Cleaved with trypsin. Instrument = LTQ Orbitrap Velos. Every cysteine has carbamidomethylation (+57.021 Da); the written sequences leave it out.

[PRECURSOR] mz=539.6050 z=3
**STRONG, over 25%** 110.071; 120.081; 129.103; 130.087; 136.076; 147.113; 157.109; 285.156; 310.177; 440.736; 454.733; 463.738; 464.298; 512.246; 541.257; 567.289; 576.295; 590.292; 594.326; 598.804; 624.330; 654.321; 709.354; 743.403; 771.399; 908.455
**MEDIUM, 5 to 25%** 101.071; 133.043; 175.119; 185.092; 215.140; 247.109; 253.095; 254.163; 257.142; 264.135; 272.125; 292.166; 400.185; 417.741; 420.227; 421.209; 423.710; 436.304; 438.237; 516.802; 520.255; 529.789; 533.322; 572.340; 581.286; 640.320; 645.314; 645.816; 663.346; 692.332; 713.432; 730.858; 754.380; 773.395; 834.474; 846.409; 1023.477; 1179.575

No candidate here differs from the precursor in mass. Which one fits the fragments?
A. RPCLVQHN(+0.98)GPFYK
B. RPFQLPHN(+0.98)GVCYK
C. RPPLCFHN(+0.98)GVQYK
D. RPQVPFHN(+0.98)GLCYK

Option C: RPPLCFHN(+0.98)GVQYK. Number of matched b and y ions: 5 for A, 5 for B, 19 for C and 6 for D.

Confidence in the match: 99%
Annotated peaks: 147.113: y(1), 310.177: y(2), 438.237: y(3), 594.326: y(5), 709.354: y(6), 846.409: y(7), 423.710: y(7)^2, 730.858: y(12)^2, 254.163: b(2), 464.298: b(4), 624.330: b(5), 771.399: b(6), 908.455: b(7), 454.733: b(7)^2, 1023.477: b(8), 512.246: b(8)^2, 1179.575: b(10), 590.292: b(10)^2, 654.321: b(11)^2, 129.103: y(1)-H2O, 130.087: y(1)-NH3, 292.166: y(2)-H2O, 420.227: y(3)-H2O, 421.209: y(3)-NH3, 692.332: y(6)-NH3, 581.286: b(10)-H2O^2, 645.314: b(11)-H2O^2, 436.304: a(4), 743.403: a(6), 253.095: internal-HN(+0.98), 272.125: internal-N(+0.98)GV, 285.156: internal-GVQ, 400.185: internal-N(+0.98)GVQ, 101.071: imm Q, 110.071: imm H, 120.081: imm F, 133.043: imm C(cam), 136.076: imm Y, 645.816: b(11)-H2O^2 isotope